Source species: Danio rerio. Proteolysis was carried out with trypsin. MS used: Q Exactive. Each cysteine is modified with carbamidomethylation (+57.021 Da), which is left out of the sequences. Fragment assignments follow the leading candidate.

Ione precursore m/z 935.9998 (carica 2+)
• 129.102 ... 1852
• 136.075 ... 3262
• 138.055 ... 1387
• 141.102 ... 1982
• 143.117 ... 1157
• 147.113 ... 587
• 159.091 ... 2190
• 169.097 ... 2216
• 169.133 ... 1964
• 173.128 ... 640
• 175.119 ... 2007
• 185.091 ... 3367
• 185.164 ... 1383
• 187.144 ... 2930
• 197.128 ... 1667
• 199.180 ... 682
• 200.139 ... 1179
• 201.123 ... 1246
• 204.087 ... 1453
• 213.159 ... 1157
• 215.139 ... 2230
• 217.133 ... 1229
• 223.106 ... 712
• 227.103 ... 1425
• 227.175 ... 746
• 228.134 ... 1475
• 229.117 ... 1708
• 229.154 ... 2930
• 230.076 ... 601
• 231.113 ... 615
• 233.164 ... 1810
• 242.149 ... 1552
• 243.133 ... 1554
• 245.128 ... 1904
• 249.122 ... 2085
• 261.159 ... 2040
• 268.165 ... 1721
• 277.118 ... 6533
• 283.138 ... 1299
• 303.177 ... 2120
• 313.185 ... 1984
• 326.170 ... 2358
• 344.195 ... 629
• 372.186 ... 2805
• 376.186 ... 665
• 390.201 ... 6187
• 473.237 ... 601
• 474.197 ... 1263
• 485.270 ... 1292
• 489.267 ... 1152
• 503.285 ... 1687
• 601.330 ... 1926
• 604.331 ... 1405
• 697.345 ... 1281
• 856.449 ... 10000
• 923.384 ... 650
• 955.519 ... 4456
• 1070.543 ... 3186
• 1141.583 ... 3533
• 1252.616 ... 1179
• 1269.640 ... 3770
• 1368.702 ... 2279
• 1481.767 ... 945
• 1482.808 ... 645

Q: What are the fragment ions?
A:
  141.102 internal AP-CO
  169.097 internal AP
  169.133 internal VP-CO
  173.128 internal SI-CO
  175.119 y1
  185.091 internal PS
  185.164 internal LV-CO
  197.128 internal VP
  199.180 internal IL-CO
  200.139 internal VQ-CO
  201.123 internal SI
  213.159 internal LV
  215.139 internal IE-CO
  227.175 internal IL
  228.134 internal VQ
  233.164 internal FI-CO
  243.133 internal IE
  249.122 a2
  261.159 internal FI
  277.118 b2
  372.186 b3-H2O
  390.201 b3
  485.270 b4-H2O
  503.285 b4
  601.330 y5
  856.449 y8
  955.519 y9
  1070.543 y10
  1141.583 y11
  1252.616 y12-NH3
  1269.640 y12
  1368.702 y13

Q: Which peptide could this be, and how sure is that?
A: EFILVQADVPSAPSIER
Confidence: 99%

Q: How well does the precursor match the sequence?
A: Taking 935.9991 as the calculated m/z, the error equals +0.8 ppm.

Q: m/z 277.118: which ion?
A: The ion b2 accounts for m/z 277.118: the first 2 residues (EF), charge 1+.

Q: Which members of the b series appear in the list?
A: b2, b3 and b4.